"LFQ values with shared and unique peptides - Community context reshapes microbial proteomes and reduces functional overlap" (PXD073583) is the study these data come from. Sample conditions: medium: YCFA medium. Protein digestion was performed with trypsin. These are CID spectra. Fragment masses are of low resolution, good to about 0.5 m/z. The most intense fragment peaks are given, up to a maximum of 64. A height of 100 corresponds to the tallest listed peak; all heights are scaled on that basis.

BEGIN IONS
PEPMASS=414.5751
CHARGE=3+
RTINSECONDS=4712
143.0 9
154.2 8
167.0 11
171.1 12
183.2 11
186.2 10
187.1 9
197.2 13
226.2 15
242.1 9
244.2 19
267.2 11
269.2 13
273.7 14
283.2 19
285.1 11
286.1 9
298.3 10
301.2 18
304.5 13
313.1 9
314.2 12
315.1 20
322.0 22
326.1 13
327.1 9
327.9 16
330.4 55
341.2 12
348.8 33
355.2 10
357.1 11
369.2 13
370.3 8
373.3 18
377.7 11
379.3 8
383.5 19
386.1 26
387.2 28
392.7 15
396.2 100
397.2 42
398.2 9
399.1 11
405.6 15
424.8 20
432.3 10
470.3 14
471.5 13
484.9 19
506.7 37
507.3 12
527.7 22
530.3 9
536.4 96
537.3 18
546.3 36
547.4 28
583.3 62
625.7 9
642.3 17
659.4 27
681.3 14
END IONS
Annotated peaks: 432.3 -> y4, 546.3 -> y5, 659.4 -> y6, 330.4 -> y6^2, 536.4 -> y10^2, 171.1 -> b2, 399.1 -> b4, 470.3 -> b5, 583.3 -> b6, 348.8 -> b7^2
Putative IDs: {"GIIDAILNGDIK": "near certain"}
Formula: C55H96N14O18; Calculated mass: 1240.7027 Da; Mass error: +0.6 ppm; Intensity explained: 29%; Protein: Phosphoenolpyruvate carboxykinase (ATP) (pckA, A0A1M6AEM9); Residues: 454-465; Taxon: Butyrivibrio fibrisolvens